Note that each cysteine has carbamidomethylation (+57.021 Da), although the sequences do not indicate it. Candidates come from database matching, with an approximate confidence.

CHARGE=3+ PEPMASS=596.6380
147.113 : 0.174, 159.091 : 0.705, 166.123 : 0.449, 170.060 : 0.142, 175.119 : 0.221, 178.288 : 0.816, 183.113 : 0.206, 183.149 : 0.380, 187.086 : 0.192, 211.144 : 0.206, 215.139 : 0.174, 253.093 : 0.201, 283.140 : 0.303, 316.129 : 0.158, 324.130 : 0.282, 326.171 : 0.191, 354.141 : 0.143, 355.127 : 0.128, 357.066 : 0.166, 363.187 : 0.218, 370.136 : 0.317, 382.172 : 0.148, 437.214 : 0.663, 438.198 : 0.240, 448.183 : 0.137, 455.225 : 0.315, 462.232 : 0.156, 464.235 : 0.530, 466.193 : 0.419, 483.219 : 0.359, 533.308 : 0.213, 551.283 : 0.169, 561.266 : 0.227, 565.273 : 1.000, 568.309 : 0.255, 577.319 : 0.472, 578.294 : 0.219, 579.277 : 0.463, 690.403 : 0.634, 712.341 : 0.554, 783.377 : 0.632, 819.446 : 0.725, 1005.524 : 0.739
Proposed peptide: HDAIQFAWELLTSEK, high, 99%
Precursor error: +1.8 ppm
Intensity explained: 54%
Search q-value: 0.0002
From protein: Alanine--tRNA ligase (alaS, Q8X3W8)
Measured neutral mass: 1786.892 Da
Stretches of unproven order: H1-D2, S13-E14
Annotation: y(1) = 147.113, imm(W) = 159.091, LT internal = 215.139, b(2) = 253.093, b(5)(2+) = 283.140, WE internal = 316.129, b(3) = 324.130, y(3) = 363.187, b(4) = 437.214, y(4) = 464.235, b(5) = 565.273, y(5) = 577.319, y(6) = 690.403, b(6) = 712.341, b(7) = 783.377, y(7) = 819.446, y(8) = 1005.524

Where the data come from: Sample organism: Escherichia coli. Experimental condition: run type: fraction series; strain: K12; material: affinity pull-down eluate from cell lysate; genotype: SPA-tagged nusG; treatment: anti-FLAG pull-down, bait NusG; extract: sulfo-SDA crosslinked tryptic peptides, peptide size exclusion fraction; fraction: SEC fraction 08. For digestion, trypsin was used. Mass spectrometer: Orbitrap Fusion Lumos.